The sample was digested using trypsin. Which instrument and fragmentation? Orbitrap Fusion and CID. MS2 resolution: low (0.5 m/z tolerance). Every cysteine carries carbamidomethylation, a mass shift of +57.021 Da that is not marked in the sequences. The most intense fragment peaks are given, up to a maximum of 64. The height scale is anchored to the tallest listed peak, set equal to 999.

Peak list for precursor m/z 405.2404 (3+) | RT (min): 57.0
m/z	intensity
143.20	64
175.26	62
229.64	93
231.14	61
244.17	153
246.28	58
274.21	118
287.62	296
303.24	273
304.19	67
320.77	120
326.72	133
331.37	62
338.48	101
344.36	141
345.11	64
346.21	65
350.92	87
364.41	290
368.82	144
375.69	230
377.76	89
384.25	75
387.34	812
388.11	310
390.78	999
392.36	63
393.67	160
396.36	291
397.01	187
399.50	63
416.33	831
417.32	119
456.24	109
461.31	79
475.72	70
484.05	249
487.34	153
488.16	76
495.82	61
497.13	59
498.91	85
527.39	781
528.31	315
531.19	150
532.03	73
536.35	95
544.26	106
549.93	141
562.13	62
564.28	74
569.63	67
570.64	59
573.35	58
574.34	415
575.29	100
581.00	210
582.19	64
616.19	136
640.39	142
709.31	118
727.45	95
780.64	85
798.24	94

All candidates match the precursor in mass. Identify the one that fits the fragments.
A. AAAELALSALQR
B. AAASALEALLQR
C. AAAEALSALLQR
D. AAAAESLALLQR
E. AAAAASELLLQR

(A)
The counts of b and y ions that match are 15 for A, 6 for B, 8 for C, 6 for D and 6 for E.

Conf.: high
Peak annotations: b9-H2O++ at 390.78 | y3 at 416.33 | b6 at 527.39 | y5 at 574.34 | b6 M+1 at 528.31 | b8++ at 364.41 | y2 at 303.24 | y4 at 487.34 | y4++ at 244.17 | b7 at 640.39 | y6++ at 344.36 | b7++ at 320.77 | y3 M+1 at 417.32 | b5 at 456.24 | y5 M+1 at 575.29 | b8 at 727.45 | y10++ at 536.35 | b2 at 143.20 | y1 at 175.26